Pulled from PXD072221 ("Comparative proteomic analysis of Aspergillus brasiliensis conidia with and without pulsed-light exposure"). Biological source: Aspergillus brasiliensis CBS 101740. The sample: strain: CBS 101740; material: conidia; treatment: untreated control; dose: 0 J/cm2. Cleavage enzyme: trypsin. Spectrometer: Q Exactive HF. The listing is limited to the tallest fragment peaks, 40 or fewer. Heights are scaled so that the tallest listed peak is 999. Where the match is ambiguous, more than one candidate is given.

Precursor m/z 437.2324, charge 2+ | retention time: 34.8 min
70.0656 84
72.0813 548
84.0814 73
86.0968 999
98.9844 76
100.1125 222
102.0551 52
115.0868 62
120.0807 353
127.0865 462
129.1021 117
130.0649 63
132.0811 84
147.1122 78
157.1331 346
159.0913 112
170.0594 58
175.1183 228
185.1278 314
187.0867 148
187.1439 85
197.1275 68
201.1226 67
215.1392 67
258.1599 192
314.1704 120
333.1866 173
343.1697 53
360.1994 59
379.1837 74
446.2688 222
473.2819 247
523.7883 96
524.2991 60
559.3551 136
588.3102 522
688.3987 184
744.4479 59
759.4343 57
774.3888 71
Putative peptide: VWDINAR (0.99)
Mods: none; Formula: C39H60N12O11; Calculated monoisotopic mass: 872.4505 Da; Matched intensity: 44%; Bond coverage: 5 of 6; Source protein: Transcriptional repressor Tup1 N-terminal domain-containing protein (ASPBRDRAFT_77492, A0A1L9UC97); Position in protein: 358-364; Measured neutral mass: 872.450 Da
Annotated peaks: 86.0968 -> imm L/I | 72.0813 -> imm V | 588.3102 -> y5 | 473.2819 -> y4 | 175.1183 -> y1 | 258.1599 -> a2 | 159.0913 -> imm W | 379.1837 -> y6-NH3^2 | 774.3888 -> y6 | 360.1994 -> y3 | 343.1697 -> y3-NH3